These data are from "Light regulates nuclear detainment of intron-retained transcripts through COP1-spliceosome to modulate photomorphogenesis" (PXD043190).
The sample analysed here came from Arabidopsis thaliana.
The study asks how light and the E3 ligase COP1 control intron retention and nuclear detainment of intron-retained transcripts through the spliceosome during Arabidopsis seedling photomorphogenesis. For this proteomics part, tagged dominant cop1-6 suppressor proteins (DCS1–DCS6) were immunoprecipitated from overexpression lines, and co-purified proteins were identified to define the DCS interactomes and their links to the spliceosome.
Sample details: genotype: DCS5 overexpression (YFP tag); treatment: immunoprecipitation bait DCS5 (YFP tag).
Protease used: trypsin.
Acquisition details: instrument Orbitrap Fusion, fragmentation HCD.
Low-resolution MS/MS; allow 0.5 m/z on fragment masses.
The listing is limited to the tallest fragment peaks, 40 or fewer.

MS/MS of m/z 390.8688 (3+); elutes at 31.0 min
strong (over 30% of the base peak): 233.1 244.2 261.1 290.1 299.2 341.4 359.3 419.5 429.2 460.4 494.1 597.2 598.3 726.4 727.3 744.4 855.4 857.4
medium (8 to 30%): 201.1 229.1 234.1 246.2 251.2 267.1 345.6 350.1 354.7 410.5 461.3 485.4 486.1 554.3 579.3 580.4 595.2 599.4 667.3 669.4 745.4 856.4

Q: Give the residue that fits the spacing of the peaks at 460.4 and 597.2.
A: The residue mass of histidine (H) is 137.1, which matches the gap of 136.8.

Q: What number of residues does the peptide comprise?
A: It has 10 residues.

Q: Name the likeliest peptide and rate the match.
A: AIMEEHTLAR
Chance of being right: 0.99
Alternative assignments: nothing close

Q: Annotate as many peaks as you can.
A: 460.4: y4+, 726.4: y6+, 597.2: y5+, 359.3: y3+, 299.2: y5++, 855.4: y7+, 727.3: y6+ isotope, 494.1: y8++, 246.2: y2+, 856.4: y7+ isotope, 354.7: y6-H2O++, 579.3: y5-H2O+, 461.3: y4+ isotope, 229.1: y2-NH3+

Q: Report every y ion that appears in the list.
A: y2, y3, y4, y5, y6, y7 and y8.